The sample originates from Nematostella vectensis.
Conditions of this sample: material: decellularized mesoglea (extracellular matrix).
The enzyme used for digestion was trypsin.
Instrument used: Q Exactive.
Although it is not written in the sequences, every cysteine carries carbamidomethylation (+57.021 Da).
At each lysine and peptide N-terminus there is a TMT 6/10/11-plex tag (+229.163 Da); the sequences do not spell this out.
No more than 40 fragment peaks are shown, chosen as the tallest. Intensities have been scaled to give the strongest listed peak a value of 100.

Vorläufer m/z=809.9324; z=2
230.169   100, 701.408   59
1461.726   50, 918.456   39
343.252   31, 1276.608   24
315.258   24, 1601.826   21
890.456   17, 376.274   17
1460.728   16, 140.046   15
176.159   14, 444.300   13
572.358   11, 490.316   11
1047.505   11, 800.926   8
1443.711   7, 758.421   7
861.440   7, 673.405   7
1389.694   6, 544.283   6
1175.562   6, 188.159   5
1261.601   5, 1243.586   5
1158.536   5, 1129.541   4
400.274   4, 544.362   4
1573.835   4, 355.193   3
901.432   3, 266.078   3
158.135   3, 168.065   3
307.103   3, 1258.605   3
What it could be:
1. ITQEGCPNNK: high
Chemical formula: C62[13C]8H117N17[15N]2O22S; Matched intensity: 60%; Bond coverage: 7 of 9; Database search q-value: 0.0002; Measured neutral mass: 1617.850 Da; Residues whose order the peaks leave open: E4-G5, P7-N8
Ions assigned:
  230.169 intact tag
  918.456 b6
  343.252 b1
  1276.608 y9
  315.258 a1
  890.456 a6
  376.274 y1
  444.300 b2
  572.358 b3
  490.316 y2
  1047.505 y7
  800.926 parent-H2O 2+
  758.421 b5
  861.440 y5
  1175.562 y8
  1243.586 b9
  1158.536 y8-NH3
  1129.541 b8
  544.362 a3
  901.432 b6-NH3
  1258.605 y9-H2O